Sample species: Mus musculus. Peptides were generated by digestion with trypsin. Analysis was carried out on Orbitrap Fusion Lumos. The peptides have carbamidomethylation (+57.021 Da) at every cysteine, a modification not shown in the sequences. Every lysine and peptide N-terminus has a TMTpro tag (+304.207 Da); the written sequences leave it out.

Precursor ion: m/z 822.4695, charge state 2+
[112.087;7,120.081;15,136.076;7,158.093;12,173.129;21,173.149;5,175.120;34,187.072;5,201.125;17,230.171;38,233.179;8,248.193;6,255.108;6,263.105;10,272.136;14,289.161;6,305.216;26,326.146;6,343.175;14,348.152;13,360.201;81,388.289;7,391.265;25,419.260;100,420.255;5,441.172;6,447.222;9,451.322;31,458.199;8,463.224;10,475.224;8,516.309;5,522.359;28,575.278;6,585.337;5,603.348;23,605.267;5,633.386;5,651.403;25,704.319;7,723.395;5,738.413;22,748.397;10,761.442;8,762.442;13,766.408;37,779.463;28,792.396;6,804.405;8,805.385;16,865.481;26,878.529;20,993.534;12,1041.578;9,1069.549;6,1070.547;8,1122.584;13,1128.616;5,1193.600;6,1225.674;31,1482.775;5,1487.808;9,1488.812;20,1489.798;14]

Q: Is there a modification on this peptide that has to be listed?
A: No.

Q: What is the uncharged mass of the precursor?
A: 1642.924 Da. Working: subtract the proton mass 1.00728 from the m/z, then multiply by 2.

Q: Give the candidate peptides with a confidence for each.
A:
* NPSYVQEAK	very high, 99%

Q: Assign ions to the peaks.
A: immonium Y (136.076) | intact tag (305.216) | a1+ (391.265) | b1+ (419.260) | internal PSYV (447.222) | y1+ (451.322) | b2+ (516.309) | y2+ (522.359) | b3-H2O+ (585.337) | b3+ (603.348) | y3-H2O+ (633.386) | y3+ (651.403) | a4+ (738.413) | b4-H2O+ (748.397) | y4-H2O+ (761.442) | y4-NH3+ (762.442) | b4+ (766.408) | y4+ (779.463) | b5+ (865.481) | y5+ (878.529) | b6+ (993.534) | y6+ (1041.578) | b7+ (1122.584) | y7+ (1128.616) | b8+ (1193.600) | y8+ (1225.674)

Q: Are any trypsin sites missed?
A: Missed cleavages: none.

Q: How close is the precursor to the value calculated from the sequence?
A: +4.2 ppm, based on a calculated m/z of 822.4661.

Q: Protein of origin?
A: Glycerophosphocholine phosphodiesterase GPCPD1 (Gpcpd1, Q8C0L9), residues 571 to 579.

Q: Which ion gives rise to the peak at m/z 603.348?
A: mz=603.348; ion=b3+; description=the first 3 residues (NPS), charge 1+